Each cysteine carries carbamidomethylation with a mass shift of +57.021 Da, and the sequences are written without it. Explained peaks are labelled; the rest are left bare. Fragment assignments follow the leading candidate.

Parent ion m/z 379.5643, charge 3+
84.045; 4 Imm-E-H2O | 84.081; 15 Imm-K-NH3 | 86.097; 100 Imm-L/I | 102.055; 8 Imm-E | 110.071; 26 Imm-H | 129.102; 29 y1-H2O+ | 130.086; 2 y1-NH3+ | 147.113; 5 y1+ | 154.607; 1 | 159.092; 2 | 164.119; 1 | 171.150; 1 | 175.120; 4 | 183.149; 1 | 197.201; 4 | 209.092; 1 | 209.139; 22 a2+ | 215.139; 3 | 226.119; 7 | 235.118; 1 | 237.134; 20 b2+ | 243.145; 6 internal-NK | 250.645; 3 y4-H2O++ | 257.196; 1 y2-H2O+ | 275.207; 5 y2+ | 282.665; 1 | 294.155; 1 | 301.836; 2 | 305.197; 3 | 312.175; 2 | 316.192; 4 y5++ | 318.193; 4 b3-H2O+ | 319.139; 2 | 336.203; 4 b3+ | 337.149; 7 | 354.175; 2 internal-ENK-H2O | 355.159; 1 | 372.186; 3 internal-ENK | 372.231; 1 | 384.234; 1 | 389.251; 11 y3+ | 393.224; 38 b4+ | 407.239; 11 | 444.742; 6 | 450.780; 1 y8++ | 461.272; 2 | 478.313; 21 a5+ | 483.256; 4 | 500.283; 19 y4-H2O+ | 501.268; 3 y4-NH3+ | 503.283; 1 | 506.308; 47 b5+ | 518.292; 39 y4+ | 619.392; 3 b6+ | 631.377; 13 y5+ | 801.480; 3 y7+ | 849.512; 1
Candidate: HVVGLIENKK (99%)
Modifications: none; Chemical formula: C51H89N15O14; Monoisotopic mass: 1135.6713 Da; Error: -0.2 ppm; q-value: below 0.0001; Source protein: 60S ribosomal protein L8 (SMACR_03419, A0A8S8ZCL8); Position in protein: 141-150; Precursor neutral mass: 1135.671 Da; Order taken from the database: H1-V2

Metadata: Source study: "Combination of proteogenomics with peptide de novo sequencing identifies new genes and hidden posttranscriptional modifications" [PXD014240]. Species sampled: Sordaria macrospora. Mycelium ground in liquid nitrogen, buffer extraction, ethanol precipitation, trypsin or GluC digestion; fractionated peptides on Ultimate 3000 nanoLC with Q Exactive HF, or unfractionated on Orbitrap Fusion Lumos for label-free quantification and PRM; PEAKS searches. Sample conditions: strain: R19027 (wild type); genotype: wild type; genome: PRJNA391581; material: mycelium; time: 7 days; medium: BMM liquid medium; method: trypsin digestion, pH 8. Digested with trypsin.